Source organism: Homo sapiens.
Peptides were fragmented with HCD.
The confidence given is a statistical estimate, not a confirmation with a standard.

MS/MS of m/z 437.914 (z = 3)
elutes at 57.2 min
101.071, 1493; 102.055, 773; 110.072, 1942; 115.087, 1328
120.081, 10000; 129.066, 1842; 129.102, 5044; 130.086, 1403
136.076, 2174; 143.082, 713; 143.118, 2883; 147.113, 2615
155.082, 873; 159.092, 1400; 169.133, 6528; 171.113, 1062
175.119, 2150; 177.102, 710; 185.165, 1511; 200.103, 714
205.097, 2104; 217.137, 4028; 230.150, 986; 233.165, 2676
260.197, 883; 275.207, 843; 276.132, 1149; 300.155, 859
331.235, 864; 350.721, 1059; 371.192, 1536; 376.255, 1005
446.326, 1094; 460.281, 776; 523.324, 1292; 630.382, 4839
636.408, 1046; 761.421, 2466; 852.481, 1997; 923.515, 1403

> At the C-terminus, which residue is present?
K = lysine.

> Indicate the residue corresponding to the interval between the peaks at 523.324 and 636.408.
Taking the difference yields 113.084, in agreement with leucine or isoleucine (L/I), residue mass 113.084.

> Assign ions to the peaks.
y(1) +K (147.113), y(2) +K (275.207), y(3) +T (376.255), y(4) +F (523.324), y(5) +L (636.408), y(7) +SE (852.481), y(8) +A (923.515), y(1)-H2O (129.102), y(1)-NH3 (130.086), a(2) (233.165), internal GAA (200.103), internal FGA (276.132), E immonium (102.055), F immonium (120.081)

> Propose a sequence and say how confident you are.
#1 IFGAASELFTKK - 98%

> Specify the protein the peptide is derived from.
Hydroxymethylglutaryl-CoA lyase, mitochondrial (HMGCL, P35914), residues 126 to 137.

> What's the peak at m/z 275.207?
The annotation at m/z 275.207 is y(2), which stands for the last 2 residues (KK), charge 1+.

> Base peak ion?
The peak at m/z 120.081 is F immonium: the immonium ion of phenylalanine.

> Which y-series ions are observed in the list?
y1, y2, y3, y4, y5, y7 and y8.